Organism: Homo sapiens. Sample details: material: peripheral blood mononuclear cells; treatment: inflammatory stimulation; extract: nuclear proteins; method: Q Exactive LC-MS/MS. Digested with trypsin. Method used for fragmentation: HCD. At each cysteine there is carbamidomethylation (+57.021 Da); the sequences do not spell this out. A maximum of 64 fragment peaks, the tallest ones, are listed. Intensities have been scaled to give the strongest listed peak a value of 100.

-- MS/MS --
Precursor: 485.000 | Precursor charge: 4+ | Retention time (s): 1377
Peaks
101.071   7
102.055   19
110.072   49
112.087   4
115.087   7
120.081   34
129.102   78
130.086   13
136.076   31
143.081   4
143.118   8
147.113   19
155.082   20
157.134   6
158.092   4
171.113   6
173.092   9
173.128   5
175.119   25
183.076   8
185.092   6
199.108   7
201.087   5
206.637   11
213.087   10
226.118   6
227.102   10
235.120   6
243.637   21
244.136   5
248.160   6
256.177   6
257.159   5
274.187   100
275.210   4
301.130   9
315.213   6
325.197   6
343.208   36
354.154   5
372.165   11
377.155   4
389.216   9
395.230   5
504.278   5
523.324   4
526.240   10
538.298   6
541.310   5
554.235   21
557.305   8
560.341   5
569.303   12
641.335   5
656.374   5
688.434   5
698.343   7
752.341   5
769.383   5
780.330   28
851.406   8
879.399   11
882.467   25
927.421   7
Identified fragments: 147.113 [y1 +K], 248.160 [y2 +T], 395.230 [y3 +F], 523.324 [y4 +K], 927.421 [y7 +CED], 256.177 [b2 +RV], 343.208 [b3 +S], 569.303 [b5 +PE], 698.343 [b6 +E], 769.383 [b7 +A], 882.467 [b8 +I], 129.102 [y1-H2O], 130.086 [y1-NH3], 120.081 [b2-NH3 2+], 325.197 [b3-H2O], 315.213 [a3], 541.310 [a5], 102.055 [imm E], 112.087 [imm R-NH3]
Candidates, best first:
  RVSPEEAIKCEDKFTK, 99%
Modified residues: only the fixed ones; Chemical formula: C83H137N23O28S; Cleavages seen: 11 of 15; Protein: Eukaryotic translation initiation factor 2 subunit 1 (EIF2S1, P05198); Protein's organism: Homo sapiens; Neutral mass: 1935.971 Da